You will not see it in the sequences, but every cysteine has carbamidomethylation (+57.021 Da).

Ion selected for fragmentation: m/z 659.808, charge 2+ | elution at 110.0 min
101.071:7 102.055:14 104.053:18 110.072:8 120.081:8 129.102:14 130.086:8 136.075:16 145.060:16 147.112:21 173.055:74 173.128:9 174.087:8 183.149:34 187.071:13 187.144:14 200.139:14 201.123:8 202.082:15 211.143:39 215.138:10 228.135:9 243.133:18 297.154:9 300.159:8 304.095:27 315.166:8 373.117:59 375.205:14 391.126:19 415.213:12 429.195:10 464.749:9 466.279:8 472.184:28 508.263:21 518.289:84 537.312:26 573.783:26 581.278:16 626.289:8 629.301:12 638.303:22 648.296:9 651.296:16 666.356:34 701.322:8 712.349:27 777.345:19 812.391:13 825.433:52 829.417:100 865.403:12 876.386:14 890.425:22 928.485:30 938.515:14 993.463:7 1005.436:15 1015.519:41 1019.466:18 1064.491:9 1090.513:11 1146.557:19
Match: (carb)-EMSVYEAYRK
Probability correct: 0.99
Modifications: carbamylation on the N-terminus
Formula: C57H87N15O19S
Theoretical neutral mass: 1317.6023 Da
Bonds covered: 8 of 9
Protein match: Plectin (PLEC, Q15149)
Precursor neutral mass: 1317.601 Da
Order not fixed by the main ion series: Y8-R9
Peaks accounted for: imm(E) at 102.055, imm(M) at 104.053, y1-18 at 129.102, y1-17 at 130.086, imm(Y) at 136.075, a1 at 145.060, y1 at 147.112, b1 at 173.055, b2 at 304.095, b3-18 at 373.117, b3 at 391.126, y6^2+ at 415.213, y7^2+ at 464.749, y3 at 466.279, b4-18 at 472.184, y8^2+ at 508.263, y4 at 537.312, y9^2+ at 573.783, parent-17^2+ at 651.296, y5 at 666.356, y6-17 at 812.391, y6 at 829.417, y7 at 928.485, y8 at 1015.519, y9 at 1146.557

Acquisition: The material is from Homo sapiens. Recorded for this sample: material: cell line; strain: 59M. The proteins were cleaved with trypsin. Fragmented by HCD.